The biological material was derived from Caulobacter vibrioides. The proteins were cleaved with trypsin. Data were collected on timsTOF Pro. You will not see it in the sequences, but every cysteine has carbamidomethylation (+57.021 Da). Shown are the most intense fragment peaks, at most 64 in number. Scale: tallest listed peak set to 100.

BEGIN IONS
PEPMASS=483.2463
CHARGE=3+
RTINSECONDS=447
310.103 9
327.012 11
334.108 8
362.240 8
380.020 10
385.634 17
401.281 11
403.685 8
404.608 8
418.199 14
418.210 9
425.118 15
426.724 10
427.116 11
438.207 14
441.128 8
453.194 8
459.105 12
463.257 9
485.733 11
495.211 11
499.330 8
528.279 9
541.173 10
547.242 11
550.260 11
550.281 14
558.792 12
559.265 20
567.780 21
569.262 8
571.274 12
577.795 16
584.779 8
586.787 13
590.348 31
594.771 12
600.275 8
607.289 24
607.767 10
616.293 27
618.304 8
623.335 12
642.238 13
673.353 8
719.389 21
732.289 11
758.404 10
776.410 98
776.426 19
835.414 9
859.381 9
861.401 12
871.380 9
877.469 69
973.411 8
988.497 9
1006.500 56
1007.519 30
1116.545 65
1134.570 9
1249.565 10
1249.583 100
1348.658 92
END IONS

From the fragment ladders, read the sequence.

The precursor ion at m/z 483.2463 carries charge 3+, so its neutral mass is 1446.717 Da.

Starting from water plus a proton (19.018), the y series reads from the C-terminus:
y? 362.240: +343.222 = a stretch of undetermined residues
y? 590.348: +228.108 = a gap that could be D + L/I, or E + V, or M + P
y? 719.389: +129.041 = E
y? 776.410: +57.021 = G
y? 877.469: +101.059 = T
y? 1006.500: +129.031 = E
y? 1134.570: +128.070 = Q
y? 1249.583: +115.013 = D
y? 1348.658: +99.075 = V
Step from the last y ion to MH+: 99.07 = V

b ladder from the N-terminus, baseline proton = 1.007:
b? 571.274: +570.267 = a stretch of undetermined residues
b? 973.411: +402.137 = a stretch of undetermined residues

Across the two ladders, b 973.411 to the complement of y 590.348: 115.03 = D
Across the two ladders, b 973.411 to the complement of y 362.240: 113.08 = L/I

Sequence with mass gaps: VVDQETGEDL{343.222}. L is written for L/I.

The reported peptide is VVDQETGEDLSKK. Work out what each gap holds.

343.222 = SKK (calculated 343.222)
Calculated mass 1446.720 Da; observed 1446.717 Da.

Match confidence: very strong, 99%
Peak identities: y3 at 362.240; y5 at 590.348; y6 at 719.389; y7 at 776.410; y8 at 877.469; y9 at 1006.500; y10 at 1134.570; y10^2+ at 567.780; y11 at 1249.583; y12 at 1348.658; b5 at 571.274; b9 at 973.411; y7-H2O at 758.404; y9-H2O at 988.497; y10-H2O at 1116.545; y10-NH3^2+ at 559.265; y11-H2O^2+ at 616.293